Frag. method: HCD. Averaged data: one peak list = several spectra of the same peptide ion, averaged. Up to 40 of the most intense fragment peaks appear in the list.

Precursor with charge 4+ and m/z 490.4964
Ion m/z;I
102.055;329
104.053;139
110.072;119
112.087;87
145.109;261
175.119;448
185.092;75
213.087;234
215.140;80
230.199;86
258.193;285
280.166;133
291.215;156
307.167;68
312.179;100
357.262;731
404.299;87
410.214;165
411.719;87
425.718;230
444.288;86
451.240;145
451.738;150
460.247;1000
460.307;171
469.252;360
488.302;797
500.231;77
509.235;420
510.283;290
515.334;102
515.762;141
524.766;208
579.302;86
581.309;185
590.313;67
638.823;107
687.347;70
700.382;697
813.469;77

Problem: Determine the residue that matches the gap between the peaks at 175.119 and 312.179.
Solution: Subtraction gives 137.060, which matches the residue mass of histidine (H) (137.059).

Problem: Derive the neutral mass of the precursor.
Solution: The m/z less the proton mass (1.00728), all multiplied by 4, is 1957.956 Da.

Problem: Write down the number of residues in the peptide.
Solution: 15 residues in total.

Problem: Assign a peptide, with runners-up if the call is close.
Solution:
* [+144.1021]-IVMPDLEPSRS[+79.9663]PTHR, probability 90%
* [+144.1021]-IVMPDLEPS[+79.9663]RSPTHR, probability 5%
The site of the modification is ambiguous.

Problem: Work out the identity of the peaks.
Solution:
| m/z | ion |
|---|---|
| 102.055 | imm(E) |
| 104.053 | imm(M) |
| 110.072 | imm(H) |
| 112.087 | imm(R-NH3) |
| 145.109 | tag ion |
| 175.119 | y1+ |
| 185.092 | internal PS |
| 213.087 | internal PD |
| 230.199 | a1+ |
| 258.193 | b1+ |
| 312.179 | y2+ |
| 357.262 | b2+ |
| 411.719 | y7-H3PO4++ |
| 460.247 | y8-H3PO4++ |
| 460.307 | a3+ |
| 488.302 | b3+ |
| 500.231 | y8-H2O++ |
| 509.235 | y8++ |
| 510.283 | y4+ |
| 524.766 | y9-H3PO4++ |
| 579.302 | y5-H3PO4+ |
| 581.309 | y10-H3PO4++ |
| 638.823 | y11-H3PO4++ |
| 687.347 | y12-H3PO4++ |
| 700.382 | b5+ |
| 813.469 | b6+ |

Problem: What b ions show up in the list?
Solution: b1, b2, b3, b5 and b6.

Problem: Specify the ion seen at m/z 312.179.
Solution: m/z 312.179 is identified as y2+, representing the last 2 residues (HR), charge 1+.

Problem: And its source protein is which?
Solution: NK-tumor recognition protein (Nktr, P30415), residues 460 to 474.